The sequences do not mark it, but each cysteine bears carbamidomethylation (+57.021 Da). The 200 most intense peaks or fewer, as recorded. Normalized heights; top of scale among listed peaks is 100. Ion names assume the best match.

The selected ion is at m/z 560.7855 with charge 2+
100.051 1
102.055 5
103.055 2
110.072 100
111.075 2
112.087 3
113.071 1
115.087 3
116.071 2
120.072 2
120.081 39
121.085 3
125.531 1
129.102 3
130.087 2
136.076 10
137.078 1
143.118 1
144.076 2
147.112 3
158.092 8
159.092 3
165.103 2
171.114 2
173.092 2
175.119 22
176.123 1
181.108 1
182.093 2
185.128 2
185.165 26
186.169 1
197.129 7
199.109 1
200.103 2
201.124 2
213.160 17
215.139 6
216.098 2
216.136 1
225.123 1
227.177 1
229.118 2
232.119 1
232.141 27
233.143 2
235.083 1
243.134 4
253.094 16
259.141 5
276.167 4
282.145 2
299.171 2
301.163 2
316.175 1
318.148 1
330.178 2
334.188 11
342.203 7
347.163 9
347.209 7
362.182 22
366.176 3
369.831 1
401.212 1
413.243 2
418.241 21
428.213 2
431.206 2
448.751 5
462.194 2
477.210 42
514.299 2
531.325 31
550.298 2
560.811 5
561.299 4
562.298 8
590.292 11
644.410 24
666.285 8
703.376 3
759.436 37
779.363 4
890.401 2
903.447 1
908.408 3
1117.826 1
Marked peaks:
175.119 → y(1) +R
232.141 → y(2) +G
347.163 → y(3) +N(+0.98)
462.194 → y(4) +D
666.285 → y(6) +GF
779.363 → y(7) +I
908.408 → y(8) +E
213.160 → b(2) +VL
342.203 → b(3) +E
158.092 → y(1)-NH3
890.401 → y(8)-H2O
185.165 → a(2)
413.243 → internal LEIG
102.055 → imm E
112.087 → imm R-NH3
120.081 → imm F
121.085 → imm F+i
176.123 → y(1)+i
186.169 → a(2)+i
233.143 → y(2)+i
Interpretation: VLEIGFDN(+0.98)GR (99%)
Molecular formula: C49H77N13O17
Calculated mass: 1119.5560 Da
Bonds covered: 7 of 9
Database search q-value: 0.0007
Taxon: Cupriavidus necator
Observed mass: 1119.556 Da
Residues whose order the peaks leave open: V1-L2, G5-F6

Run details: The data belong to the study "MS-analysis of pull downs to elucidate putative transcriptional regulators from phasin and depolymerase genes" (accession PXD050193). Sampled organism(s): Cupriavidus necator H16. The digesting enzyme was trypsin. Note that the instrument was Q Exactive HF. Fragment peaks have been charge-reduced to 1+ wherever their charge could be determined.